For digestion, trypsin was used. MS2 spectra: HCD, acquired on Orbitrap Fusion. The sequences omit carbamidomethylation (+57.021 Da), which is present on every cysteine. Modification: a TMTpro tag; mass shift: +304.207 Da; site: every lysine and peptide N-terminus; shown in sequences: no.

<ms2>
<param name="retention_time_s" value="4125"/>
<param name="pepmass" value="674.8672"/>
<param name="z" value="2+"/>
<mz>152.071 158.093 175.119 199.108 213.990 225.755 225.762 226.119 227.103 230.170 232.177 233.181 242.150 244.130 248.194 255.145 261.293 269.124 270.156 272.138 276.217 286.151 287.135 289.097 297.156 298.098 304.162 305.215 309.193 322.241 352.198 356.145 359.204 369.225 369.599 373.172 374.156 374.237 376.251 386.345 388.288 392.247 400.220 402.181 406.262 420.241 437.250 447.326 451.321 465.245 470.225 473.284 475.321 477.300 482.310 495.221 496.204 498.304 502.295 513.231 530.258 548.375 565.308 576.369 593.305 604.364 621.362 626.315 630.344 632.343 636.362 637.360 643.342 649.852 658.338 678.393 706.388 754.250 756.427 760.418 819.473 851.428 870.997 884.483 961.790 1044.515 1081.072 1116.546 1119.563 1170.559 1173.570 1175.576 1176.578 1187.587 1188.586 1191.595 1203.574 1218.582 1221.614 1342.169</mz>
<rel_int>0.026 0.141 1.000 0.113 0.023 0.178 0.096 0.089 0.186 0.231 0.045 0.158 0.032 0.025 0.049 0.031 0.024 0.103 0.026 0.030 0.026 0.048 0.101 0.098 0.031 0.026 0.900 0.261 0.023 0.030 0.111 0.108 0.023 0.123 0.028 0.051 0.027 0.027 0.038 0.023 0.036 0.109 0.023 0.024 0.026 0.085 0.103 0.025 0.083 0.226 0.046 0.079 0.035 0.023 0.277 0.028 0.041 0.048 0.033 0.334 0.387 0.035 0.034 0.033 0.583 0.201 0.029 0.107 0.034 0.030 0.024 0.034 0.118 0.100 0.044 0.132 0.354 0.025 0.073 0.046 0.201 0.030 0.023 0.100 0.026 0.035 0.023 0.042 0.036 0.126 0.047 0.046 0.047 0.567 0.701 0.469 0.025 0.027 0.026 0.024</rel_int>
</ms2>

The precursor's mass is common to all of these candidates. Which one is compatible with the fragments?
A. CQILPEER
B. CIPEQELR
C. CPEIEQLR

Chosen: A (CQILPEER). b and y ions matched: 10 for A, 3 for B and 3 for C.

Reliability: confident
What each peak is:
y1-NH3: 158.093
y1: 175.119
int(PE-CO): 199.108
int(PE): 227.103
int(QI): 242.150
y2-H2O: 286.151
y2-NH3: 287.135
y2: 304.162
intact tag: 305.215
int(PEE): 356.145
a1: 437.250
b1: 465.245
y4-NH3: 513.231
y4: 530.258
a2: 565.308
b2: 593.305
y5-NH3: 626.315
y5: 643.342
a3: 678.393
b3: 706.388
y6: 756.427
b4: 819.473
y7: 884.483